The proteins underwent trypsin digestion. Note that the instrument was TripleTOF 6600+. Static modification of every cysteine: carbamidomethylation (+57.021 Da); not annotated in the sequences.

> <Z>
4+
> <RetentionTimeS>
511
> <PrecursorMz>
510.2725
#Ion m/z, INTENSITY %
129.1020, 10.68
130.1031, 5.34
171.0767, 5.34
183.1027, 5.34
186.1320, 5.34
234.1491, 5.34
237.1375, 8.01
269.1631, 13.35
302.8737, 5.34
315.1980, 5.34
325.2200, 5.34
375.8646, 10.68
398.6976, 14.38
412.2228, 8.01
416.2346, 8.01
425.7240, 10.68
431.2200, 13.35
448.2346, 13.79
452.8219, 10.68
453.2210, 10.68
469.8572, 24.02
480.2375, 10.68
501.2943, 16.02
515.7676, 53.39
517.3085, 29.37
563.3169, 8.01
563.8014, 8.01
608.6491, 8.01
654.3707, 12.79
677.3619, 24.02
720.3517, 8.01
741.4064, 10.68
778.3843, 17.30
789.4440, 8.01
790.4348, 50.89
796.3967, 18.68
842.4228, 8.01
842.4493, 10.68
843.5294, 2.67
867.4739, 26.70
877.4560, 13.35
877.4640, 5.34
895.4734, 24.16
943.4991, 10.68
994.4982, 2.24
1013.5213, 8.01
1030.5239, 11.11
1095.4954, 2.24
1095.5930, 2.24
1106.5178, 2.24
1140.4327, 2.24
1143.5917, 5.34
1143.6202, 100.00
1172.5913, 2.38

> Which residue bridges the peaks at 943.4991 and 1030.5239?
The two peaks differ by 87.0248; this matches serine (S), residue mass 87.0320.

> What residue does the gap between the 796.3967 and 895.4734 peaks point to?
The step is 99.0767; valine (V) has residue mass 99.0684 and matches it.

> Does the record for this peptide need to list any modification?
Nope.

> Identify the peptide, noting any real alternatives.
SKVHENTVISTTSHAGTIR
P(correct): 0.99

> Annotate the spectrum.
mz,ion
237.1375,int. VH
315.1980,b3
398.6976,b7++
448.2346,b8++
515.7676,y10++
517.3085,y5
563.8014,y11-NH3++
654.3707,y6
741.4064,y7
778.3843,b7-H2O
796.3967,b7
842.4493,y8
867.4739,a8
877.4560,b8-H2O
895.4734,b8
943.4991,y9
1013.5213,y10-NH3
1030.5239,y10
1095.5930,b10
1143.6202,y11

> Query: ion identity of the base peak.
Peak m/z 1143.6202 -> y11: the last 11 residues (ISTTSHAGTIR), charge 1+.

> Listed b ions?
b3, b7, b8 and b10.